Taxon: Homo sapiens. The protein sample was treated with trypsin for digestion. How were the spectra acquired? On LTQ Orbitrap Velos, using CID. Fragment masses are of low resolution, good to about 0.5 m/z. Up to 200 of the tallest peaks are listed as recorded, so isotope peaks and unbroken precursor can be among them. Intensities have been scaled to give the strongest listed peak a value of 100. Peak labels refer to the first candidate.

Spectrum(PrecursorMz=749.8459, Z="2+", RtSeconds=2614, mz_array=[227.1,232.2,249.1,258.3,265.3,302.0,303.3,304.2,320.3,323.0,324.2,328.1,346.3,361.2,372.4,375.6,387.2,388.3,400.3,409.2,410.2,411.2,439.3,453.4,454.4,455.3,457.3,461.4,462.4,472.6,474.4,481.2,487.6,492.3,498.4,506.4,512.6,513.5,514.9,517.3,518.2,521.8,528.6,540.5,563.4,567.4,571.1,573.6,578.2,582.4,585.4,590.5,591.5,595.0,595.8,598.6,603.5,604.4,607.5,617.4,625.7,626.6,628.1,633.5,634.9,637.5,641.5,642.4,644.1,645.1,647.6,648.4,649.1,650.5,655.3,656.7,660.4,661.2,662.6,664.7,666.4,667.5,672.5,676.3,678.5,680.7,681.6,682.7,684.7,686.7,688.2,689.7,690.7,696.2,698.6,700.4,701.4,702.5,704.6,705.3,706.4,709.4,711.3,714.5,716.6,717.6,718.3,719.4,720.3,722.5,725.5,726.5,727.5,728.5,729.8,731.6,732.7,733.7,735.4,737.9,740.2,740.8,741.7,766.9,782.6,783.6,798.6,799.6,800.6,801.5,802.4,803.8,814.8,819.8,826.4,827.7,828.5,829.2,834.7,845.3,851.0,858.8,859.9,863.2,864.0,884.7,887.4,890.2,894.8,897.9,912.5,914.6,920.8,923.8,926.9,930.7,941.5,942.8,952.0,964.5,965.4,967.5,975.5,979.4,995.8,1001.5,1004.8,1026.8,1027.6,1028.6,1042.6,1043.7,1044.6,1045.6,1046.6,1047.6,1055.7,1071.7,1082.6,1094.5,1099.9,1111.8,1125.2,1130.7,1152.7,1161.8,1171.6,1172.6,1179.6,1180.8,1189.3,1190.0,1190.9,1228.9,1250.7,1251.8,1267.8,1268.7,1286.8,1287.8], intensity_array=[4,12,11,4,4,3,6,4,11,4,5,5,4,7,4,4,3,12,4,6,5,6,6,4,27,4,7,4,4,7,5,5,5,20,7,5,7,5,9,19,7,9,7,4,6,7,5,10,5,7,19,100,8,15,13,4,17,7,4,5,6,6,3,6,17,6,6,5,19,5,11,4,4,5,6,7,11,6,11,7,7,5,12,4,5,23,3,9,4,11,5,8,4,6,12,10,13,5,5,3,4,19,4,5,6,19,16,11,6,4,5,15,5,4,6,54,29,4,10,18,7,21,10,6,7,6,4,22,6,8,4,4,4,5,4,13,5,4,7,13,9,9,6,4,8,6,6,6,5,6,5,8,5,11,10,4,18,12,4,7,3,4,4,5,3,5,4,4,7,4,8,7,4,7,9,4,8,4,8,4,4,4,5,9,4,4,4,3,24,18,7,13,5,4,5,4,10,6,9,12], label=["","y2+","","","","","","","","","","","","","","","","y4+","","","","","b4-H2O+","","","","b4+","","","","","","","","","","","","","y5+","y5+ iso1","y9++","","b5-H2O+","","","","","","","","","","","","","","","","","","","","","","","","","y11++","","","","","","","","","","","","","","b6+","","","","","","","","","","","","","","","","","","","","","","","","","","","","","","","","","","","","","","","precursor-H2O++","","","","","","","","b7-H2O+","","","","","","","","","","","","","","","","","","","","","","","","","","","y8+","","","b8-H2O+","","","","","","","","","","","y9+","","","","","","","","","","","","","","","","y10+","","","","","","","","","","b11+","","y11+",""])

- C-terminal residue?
  The residue is arginine (R).

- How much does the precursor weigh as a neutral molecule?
  Mass (neutral) 1497.677 Da, computed as (m/z − 1.00728) × 2.

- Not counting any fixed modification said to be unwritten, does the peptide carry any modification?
  Yes. Modification(s): oxidation on M7.

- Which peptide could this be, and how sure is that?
  LVDETNM[Oxidation]YEGVGR, probability 99%